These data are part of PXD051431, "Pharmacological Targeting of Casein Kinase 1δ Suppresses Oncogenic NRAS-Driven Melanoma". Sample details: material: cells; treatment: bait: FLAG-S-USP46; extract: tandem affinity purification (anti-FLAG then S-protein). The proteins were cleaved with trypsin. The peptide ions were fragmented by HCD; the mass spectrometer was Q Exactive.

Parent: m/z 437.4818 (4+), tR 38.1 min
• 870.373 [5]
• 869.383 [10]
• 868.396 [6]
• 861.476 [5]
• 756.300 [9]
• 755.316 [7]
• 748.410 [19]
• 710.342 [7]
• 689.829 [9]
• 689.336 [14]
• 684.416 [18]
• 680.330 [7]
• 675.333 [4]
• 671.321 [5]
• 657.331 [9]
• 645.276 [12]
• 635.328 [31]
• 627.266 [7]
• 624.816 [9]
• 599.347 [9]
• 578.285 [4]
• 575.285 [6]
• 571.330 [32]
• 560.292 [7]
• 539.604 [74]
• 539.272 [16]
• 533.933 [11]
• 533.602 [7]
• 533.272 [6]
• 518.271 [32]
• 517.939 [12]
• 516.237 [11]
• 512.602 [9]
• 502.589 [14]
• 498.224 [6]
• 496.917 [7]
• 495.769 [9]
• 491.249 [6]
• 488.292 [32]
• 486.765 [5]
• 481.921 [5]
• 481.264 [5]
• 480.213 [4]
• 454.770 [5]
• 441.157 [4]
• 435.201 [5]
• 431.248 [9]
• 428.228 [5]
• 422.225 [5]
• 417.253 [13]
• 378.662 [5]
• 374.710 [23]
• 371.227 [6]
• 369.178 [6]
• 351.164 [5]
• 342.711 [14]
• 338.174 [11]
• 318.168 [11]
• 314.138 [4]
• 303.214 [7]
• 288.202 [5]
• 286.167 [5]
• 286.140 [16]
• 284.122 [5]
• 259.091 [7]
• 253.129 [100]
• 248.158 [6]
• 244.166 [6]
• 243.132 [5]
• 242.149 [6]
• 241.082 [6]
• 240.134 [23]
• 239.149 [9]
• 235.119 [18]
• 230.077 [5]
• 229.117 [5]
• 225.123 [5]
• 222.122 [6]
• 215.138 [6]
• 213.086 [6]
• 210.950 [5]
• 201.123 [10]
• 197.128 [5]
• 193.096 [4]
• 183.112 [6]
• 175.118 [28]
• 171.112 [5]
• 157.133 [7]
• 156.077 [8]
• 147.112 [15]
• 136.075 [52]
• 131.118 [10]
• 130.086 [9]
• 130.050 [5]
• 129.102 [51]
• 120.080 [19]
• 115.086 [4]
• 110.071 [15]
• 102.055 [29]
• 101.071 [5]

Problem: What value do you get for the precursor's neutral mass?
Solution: That works out to 1745.898 Da: (m/z − 1.00728) × 4.

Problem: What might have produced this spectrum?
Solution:
* IQKEEEEILM[Oxidation]ANKR (99%)

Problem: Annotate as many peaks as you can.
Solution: y1 +R at 175.118; y2 +K at 303.214; y3 +N at 417.253; y4 +A at 488.292; y5 +M[Oxidation] at 635.328; y5 2+ at 318.168; y6 +L at 748.410; y6 2+ at 374.710; y7 2+ +I at 431.248; y8 2+ +E at 495.769; y9 2+ +E at 560.292; y10 2+ +E at 624.816; y11 2+ +E at 689.336; y12 3+ +K at 502.589; b2 +IQ at 242.149; y5-CH4SO at 571.330; y5-CH4SO 2+ at 286.167; y6-CH4SO at 684.416; y6-CH4SO 2+ at 342.711; y8-H2O 2+ at 486.765; y11-H2O 2+ at 680.330; b2-NH3 at 225.123; b7-H2O at 868.396; b7-NH3 at 869.383; b7-NH3 2+ at 435.201; b8-H2O 2+ at 491.249; Q immonium at 101.071; E immonium at 102.055

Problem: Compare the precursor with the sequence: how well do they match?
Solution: The calculated m/z equals 437.4818; accordingly, the error equals -0.1 ppm.

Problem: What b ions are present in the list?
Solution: b2.